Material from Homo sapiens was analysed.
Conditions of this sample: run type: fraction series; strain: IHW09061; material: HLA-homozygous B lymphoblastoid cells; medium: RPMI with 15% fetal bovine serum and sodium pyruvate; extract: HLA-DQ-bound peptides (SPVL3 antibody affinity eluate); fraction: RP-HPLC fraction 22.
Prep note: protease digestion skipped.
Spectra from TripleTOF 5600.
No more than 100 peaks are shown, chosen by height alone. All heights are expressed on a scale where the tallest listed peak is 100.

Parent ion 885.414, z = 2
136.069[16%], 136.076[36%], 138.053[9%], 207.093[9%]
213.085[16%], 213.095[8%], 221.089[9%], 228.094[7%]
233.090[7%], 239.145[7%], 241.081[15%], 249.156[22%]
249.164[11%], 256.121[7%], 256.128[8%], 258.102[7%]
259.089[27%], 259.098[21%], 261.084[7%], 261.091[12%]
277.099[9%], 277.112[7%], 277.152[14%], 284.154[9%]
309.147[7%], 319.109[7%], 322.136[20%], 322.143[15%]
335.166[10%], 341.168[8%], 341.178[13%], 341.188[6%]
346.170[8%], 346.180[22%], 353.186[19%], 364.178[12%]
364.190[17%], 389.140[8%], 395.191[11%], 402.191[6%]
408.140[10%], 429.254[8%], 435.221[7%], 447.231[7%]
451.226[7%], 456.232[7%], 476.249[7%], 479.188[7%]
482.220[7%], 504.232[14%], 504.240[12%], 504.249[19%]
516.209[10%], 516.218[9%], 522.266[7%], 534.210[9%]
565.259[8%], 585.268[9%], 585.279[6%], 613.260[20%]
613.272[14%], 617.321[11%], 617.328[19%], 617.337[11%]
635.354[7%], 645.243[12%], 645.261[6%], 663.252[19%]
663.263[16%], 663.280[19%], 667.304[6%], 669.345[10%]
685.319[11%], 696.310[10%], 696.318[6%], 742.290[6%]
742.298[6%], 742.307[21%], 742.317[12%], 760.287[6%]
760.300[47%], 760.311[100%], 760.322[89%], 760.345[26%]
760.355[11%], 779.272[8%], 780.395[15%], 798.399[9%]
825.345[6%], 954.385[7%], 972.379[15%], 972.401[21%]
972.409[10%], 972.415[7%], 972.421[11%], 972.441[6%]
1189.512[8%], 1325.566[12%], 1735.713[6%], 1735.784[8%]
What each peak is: 277.099 (y2) | 408.140 (y3) | 663.263 (y6) | 760.322 (y7) | 972.401 (y9) | 277.152 (b2) | 364.190 (b3) | 635.354 (b6) | 798.399 (b7) | 259.089 (y2-H2O) | 645.261 (y6-H2O) | 742.307 (y7-H2O) | 954.385 (y9-H2O) | 346.180 (b3-H2O) | 617.328 (b6-H2O) | 780.395 (b7-H2O) | 249.156 (a2) | 256.128 (internal PGT) | 322.136 (internal TGY) | 353.186 (internal PPGT) | 435.221 (internal ITGY) | 516.209 (internal PGTME) | 565.259 (internal PDPPGT) | 613.260 (internal PPGTME) | 136.076 (Imm-Y)
Possible peptides:
1. LYSITGYPDPPGTMEE	99%
Modifications: none; Bond coverage: 8 of 15; Protein match: C-type lectin domain family 17, member A (CLEC17A, Q6ZS10); Location: 4-19; Measured neutral mass: 1768.813 Da; Residues whose order the peaks leave open: L1-Y2, I4-G6, P8-D9, P11-T13